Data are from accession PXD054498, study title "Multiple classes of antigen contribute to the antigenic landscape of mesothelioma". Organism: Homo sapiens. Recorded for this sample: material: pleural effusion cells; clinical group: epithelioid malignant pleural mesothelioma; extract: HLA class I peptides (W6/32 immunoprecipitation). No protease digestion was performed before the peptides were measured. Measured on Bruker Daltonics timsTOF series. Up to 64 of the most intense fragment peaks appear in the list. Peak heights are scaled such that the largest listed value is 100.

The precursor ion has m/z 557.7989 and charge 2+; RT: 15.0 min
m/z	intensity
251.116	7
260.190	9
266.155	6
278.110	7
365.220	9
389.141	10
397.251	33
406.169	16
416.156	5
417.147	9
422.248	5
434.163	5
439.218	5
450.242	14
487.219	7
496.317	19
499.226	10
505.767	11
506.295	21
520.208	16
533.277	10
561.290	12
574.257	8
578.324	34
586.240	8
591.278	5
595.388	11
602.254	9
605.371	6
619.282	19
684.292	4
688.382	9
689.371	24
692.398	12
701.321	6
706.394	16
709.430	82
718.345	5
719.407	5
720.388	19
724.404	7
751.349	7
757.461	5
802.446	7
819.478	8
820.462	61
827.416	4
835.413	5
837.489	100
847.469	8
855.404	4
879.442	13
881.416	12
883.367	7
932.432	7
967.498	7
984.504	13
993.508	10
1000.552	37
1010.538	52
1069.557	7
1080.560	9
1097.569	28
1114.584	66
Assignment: NYQNVVHKL - almost certain
Molecular formula: C50H79N15O14
Monoisotopic mass: 1113.5931 Da
Protein: Zinc finger MYM-type protein 4 (ZMYM4, Q5VZL5)
Position in protein: 458-466
Protein's organism: Homo sapiens
Measured neutral mass: 1113.583 Da
Order not fixed by the main ion series: K8-L9
Peak annotations: 260.190 y2; 266.155 int HK; 278.110 b2; 389.141 b3-17; 397.251 y3; 406.169 b3; 450.242 int NVVH; 496.317 y4; 520.208 b4; 591.278 a5; 595.388 y5; 602.254 b5-17; 619.282 b5; 692.398 y6-17; 701.321 b6-17; 709.430 y6; 718.345 b6; 820.462 y7-17; 827.416 a7; 837.489 y7; 855.404 b7; 1000.552 y8; 1114.584 precursor